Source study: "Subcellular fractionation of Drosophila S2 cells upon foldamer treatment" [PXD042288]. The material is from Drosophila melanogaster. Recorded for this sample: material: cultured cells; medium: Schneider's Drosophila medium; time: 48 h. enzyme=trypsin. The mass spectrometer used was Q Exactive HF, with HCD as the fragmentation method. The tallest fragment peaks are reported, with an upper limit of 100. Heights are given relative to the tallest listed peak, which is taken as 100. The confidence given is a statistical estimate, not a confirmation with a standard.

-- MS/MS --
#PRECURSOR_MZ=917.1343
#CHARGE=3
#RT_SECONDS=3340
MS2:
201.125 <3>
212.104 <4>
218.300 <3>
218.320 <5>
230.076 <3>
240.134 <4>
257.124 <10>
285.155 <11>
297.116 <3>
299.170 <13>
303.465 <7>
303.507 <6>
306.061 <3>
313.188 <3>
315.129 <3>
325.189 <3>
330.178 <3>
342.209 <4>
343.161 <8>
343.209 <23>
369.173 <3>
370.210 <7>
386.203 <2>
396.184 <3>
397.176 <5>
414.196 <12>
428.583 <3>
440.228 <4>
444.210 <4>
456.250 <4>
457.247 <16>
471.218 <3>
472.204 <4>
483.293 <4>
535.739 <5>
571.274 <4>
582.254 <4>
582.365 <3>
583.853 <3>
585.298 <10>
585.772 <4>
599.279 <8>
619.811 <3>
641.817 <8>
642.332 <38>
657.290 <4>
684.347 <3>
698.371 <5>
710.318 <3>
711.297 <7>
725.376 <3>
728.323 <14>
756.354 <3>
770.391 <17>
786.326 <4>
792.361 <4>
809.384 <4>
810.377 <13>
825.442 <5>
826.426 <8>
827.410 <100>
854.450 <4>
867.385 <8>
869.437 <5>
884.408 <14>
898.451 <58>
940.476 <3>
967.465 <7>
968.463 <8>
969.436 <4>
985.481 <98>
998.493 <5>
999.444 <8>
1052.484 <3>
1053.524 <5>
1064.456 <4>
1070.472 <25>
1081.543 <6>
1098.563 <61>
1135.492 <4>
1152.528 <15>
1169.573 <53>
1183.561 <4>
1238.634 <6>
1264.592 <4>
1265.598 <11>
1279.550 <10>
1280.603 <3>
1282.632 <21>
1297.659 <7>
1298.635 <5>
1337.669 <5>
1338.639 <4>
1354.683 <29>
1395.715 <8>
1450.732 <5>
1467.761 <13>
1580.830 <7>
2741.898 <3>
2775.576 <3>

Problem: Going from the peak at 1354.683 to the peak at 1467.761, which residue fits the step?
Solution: With a residue mass of 113.084, leucine or isoleucine (L/I) matches the gap of 113.078.

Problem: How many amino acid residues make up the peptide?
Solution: 27 residues long.

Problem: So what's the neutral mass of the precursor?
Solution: Applying (m/z − 1.00728) × 3 yields 2748.381 Da.

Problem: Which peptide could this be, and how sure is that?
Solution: ANVEGQEVNEVILGQALSAGQGQNPAR
Confidence: very strong

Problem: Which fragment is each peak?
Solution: y3 (343.209) | y4 (457.247) | y6 (642.332) | y7 (770.391) | y8 (827.410) | y9 (898.451) | y10 (985.481) | y11 (1098.563) | y12++ (585.298) | y13 (1297.659) | y14 (1354.683) | y15 (1467.761) | y16 (1580.830) | b3 (285.155) | b4 (414.196) | b5 (471.218) | b6 (599.279) | b7 (728.323) | b10 (1070.472) | b12 (1282.632) | b13 (1395.715) | y4-NH3 (440.228) | y10-H2O (967.465) | y10-NH3 (968.463) | y11-NH3 (1081.543) | y14-NH3 (1337.669) | y15-NH3 (1450.732) | y15-H2O++ (725.376) | b4-H2O (396.184) | b4-NH3 (397.176) | b6-NH3 (582.254) | b7-H2O (710.318) | b7-NH3 (711.297) | b8-H2O (809.384) | b11-NH3 (1152.528) | b12-NH3 (1265.598) | a4 (386.203) | internal LS (201.125) | internal NP (212.104) | internal GQA (257.124) | internal EGQ-H2O (297.116) | internal LGQ (299.170) | internal QAL (313.188) | internal EGQ (315.129) | internal NVE (343.161) | internal LGQA (370.210) | internal EVNE (472.204)

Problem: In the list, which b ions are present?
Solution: b3, b4, b5, b6, b7, b10, b12 and b13.

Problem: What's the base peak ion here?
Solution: You are looking at y8 at m/z 827.410, which corresponds to the last 8 residues (GQGQNPAR), charge 1+.